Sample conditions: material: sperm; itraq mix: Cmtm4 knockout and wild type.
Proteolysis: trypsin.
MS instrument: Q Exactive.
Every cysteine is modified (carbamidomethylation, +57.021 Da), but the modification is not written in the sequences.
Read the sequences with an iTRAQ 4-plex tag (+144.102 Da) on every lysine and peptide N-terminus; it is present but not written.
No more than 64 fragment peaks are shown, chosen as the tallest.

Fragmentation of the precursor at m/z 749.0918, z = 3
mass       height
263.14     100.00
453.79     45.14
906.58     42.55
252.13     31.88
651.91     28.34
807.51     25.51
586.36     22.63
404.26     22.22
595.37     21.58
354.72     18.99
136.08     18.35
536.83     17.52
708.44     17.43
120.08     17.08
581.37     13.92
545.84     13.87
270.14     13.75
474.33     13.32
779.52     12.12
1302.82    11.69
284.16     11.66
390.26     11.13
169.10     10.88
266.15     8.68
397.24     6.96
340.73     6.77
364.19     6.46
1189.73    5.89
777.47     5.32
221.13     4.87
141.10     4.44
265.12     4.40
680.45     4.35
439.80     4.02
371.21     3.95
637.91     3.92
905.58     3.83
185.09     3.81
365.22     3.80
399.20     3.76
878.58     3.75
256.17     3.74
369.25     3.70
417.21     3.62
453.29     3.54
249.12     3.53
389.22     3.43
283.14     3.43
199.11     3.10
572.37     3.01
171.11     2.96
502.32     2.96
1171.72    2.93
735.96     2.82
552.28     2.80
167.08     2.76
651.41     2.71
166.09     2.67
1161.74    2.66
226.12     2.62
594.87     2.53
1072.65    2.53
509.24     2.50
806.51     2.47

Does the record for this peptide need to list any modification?
No.

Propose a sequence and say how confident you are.
GKPHVVPSVLPATFYTPF
How sure: high, 99%

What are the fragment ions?
166.09 y1 +F | 263.14 y2 +P | 364.19 y3 +T | 474.33 b2 +GK | 708.44 b4 +PH | 354.72 b4(2+) | 807.51 b5 +V | 404.26 b5(2+) | 906.58 b6 +V | 453.79 b6(2+) | 502.32 b7(2+) +P | 545.84 b8(2+) +S | 1189.73 b9 +V | 595.37 b9(2+) | 1302.82 b10 +L | 651.91 b10(2+) | 735.96 b12(2+) +PA | 509.24 y4-H2O | 1072.65 b8-H2O | 536.83 b8-H2O(2+) | 1171.72 b9-H2O | 586.36 b9-H2O(2+) | 777.47 b13-H2O(2+) | 680.45 a4 | 779.52 a5 | 878.58 a6 | 1161.74 a9 | 141.10 int PA-CO | 167.08 int PS-H2O | 169.10 int PA | 171.11 int TP-CO | 185.09 int PS | 199.11 int TP | 221.13 int TF-CO | 249.12 int TF | 252.13 int PAT-H2O | 265.12 int YT | 266.15 int VPS-H2O | 270.14 int PAT | 284.16 int VPS | 397.24 int PSVL | 417.21 int PATF | 120.08 immonium F | 136.08 immonium Y

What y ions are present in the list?
y1, y2 and y3.

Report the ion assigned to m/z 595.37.
What appears at m/z 595.37 is b9(2+), namely the first 9 residues (GKPHVVPSV), charge 2+.

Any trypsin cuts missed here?
No missed cleavages.